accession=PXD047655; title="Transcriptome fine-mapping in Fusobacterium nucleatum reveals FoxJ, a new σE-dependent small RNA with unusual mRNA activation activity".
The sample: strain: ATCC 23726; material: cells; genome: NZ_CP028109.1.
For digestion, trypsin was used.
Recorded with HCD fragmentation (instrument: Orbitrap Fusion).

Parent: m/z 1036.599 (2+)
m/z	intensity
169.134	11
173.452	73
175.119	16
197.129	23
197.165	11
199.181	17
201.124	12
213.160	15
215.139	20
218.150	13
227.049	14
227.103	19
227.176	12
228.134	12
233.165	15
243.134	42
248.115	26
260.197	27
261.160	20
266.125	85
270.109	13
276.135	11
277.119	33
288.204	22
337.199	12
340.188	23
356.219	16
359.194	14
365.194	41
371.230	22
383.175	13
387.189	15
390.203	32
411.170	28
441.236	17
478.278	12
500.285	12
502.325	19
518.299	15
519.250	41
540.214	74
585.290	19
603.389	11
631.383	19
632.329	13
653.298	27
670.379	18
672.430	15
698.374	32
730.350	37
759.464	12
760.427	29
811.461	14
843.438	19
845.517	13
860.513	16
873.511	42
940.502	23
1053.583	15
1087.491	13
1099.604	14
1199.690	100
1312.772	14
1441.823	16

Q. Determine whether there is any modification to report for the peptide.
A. No.

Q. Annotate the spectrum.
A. [(260.20, "y2"), (340.19, "int. EIP"), (356.22, "int. IEI"), (359.19, "int. ITSG"), (371.23, "y3-H2O"), (390.20, "int. LFE"), (441.24, "int. PEIT"), (500.29, "b4-H2O"), (502.33, "y4"), (518.30, "b4"), (519.25, "int. FEIE"), (585.29, "int. PEITSG"), (603.39, "a5"), (631.38, "b5"), (672.43, "y6"), (759.46, "y7"), (760.43, "b6"), (845.52, "a7"), (860.51, "y8"), (873.51, "b7"), (1099.60, "b9"), (1199.69, "y11"), (1312.77, "y12"), (1441.82, "y13")]

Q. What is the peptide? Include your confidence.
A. KLFEIEIPEITSGIIEIK
How sure: 0.99

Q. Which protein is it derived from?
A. Transcription termination/antitermination protein NusA (nusA, D5RDJ3), residues 213 to 230.

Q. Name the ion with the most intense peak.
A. m/z 1199.690: y11, the last 11 residues (PEITSGIIEIK), charge 1+.

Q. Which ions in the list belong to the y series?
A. y2, y4, y6, y7, y8, y11, y12 and y13.